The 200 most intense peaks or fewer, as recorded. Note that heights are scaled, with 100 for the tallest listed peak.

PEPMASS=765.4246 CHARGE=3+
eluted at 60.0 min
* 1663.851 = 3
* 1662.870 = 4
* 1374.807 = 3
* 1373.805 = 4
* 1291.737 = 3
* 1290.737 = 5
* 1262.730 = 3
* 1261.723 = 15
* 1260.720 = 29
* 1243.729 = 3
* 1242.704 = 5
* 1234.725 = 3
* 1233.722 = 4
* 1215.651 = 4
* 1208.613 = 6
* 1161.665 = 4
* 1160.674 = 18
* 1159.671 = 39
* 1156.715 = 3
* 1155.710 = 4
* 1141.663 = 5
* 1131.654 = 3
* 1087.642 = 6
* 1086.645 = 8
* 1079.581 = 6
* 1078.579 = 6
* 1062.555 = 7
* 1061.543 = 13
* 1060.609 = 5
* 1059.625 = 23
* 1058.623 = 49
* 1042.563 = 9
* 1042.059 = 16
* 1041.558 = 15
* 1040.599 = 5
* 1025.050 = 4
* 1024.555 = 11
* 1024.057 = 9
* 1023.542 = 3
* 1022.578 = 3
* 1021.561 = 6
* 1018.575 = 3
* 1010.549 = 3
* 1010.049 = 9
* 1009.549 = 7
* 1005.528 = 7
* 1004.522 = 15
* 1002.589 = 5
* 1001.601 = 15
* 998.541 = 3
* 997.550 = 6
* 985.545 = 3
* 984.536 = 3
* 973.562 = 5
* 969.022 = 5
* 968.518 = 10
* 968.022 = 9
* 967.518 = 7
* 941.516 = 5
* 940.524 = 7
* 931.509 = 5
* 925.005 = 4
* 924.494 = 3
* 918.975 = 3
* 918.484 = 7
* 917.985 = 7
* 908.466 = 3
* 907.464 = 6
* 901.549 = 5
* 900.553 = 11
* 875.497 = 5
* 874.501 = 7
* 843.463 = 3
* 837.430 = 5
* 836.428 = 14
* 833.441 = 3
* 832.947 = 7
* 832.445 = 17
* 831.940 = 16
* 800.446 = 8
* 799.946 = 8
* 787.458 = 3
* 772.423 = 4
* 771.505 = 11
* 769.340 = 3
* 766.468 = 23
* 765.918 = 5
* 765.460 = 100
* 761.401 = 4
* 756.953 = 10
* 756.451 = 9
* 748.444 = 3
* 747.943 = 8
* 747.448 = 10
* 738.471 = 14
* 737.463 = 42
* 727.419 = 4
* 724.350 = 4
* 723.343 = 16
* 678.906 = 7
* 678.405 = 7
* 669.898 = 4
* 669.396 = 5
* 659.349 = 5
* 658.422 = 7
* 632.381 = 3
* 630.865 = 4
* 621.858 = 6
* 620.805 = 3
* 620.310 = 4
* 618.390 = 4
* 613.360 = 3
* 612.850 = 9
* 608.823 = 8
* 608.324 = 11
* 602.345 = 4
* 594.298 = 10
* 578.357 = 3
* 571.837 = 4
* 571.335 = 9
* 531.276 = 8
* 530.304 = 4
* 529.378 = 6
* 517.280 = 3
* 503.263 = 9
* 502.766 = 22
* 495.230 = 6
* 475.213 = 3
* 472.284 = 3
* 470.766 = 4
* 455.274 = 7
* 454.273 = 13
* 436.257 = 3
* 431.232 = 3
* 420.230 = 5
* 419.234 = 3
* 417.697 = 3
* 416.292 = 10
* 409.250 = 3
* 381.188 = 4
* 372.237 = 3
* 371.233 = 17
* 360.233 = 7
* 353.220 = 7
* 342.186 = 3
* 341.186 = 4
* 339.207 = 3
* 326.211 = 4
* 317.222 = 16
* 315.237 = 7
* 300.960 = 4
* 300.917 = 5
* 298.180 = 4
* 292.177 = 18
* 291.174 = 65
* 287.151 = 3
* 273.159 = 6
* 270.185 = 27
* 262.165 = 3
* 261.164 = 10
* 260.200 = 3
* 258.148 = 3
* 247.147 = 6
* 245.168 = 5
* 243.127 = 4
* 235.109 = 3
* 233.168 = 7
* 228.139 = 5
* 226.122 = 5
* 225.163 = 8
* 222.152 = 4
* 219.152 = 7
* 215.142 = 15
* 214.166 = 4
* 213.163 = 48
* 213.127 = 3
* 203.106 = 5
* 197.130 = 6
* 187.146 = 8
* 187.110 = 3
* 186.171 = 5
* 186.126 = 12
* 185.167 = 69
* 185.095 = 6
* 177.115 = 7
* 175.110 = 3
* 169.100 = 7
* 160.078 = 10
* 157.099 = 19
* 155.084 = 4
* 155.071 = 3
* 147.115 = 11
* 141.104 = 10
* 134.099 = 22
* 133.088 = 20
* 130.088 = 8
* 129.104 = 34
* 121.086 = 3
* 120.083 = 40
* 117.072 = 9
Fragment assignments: 147.115 -> y1+ +K | 381.188 -> y3+ +SM[+15.9949] | 495.230 -> y4+ +N | 594.298 -> y5+ +V | 723.343 -> y6+ +E | 836.428 -> y7+ +L | 907.464 -> y8+ +A | 1004.522 -> y9+ +P | 502.766 -> y9++ | 1061.543 -> y10+ +G | 531.276 -> y10++ | 1208.613 -> y11+ +F | 1662.870 -> y15+ | 831.940 -> y15++ | 924.494 -> y17++ +GK | 968.022 -> y18++ +S | 1041.558 -> y19++ +F | 213.163 -> b2+ +VL | 360.233 -> b3+ +F | 632.381 -> b6+ +SGK | 973.562 -> b9+ +PPF | 1086.645 -> b10+ +L | 1233.722 -> b11+ +F | 1290.737 -> b12+ +G | 129.104 -> y1-H2O+ | 130.088 -> y1-NH3+ | 431.232 -> y4-CH4SO+ | 530.304 -> y5-CH4SO+ | 659.349 -> y6-CH4SO+ | 843.463 -> y8-CH4SO+ | 940.524 -> y9-CH4SO+ | 470.766 -> y9-CH4SO++ | 997.550 -> y10-CH4SO+ | 799.946 -> y15-CH4SO++ | 1009.549 -> y19-CH4SO++ | 185.167 -> a2+ | 226.122 -> int. GPA | 273.159 -> int. SGK | 339.207 -> int. GPAL | 342.186 -> int. PPF | 420.230 -> int. FSGK | 455.274 -> int. PPFL | 602.345 -> int. PPFLF | 120.083 -> immonium F | 121.086 -> immonium F isotope | 186.171 -> a2+ isotope | 214.166 -> b2+ isotope | 724.350 -> y6+ isotope | 800.446 -> y15-CH4SO++ isotope | 832.445 -> y15++ isotope | 832.947 -> y15++ 2nd isotope | 833.441 -> y15++ 3rd isotope | 837.430 -> y7+ isotope | 908.466 -> y8+ isotope | 968.518 -> y18++ isotope | 969.022 -> y18++ 2nd isotope | 1005.528 -> y9+ isotope | 1010.049 -> y19-CH4SO++ isotope | 1010.549 -> y19-CH4SO++ 2nd isotope | 1042.059 -> y19++ isotope | 1042.563 -> y19++ 2nd isotope | 1062.555 -> y10+ isotope | 1087.642 -> b10+ isotope | 1234.725 -> b11+ isotope | 1291.737 -> b12+ isotope
Match: VLFSGKPPFLFGPALEVNSM[+15.9949]K, 99%
PTMs: oxidation on M20
Calculated monoisotopic mass: 2293.2181 Da
Precursor mass error: +14.8 ppm
Share of listed intensity explained: 34%
Bonds covered: 15 of 20
Precursor neutral mass: 2293.252 Da
Termini: one end was not made by the enzyme
Stretches of unproven order: V1-L2, G5-K6, P7-F9, S19-M20

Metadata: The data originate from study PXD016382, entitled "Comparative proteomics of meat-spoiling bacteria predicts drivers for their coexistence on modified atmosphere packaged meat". Sample details: material: bacterial cells; medium: meat simulation medium; time: exponential growth phase. The peptides result from digestion with trypsin. The mass spectrometer used was Q Exactive HF-X, with HCD as the fragmentation method.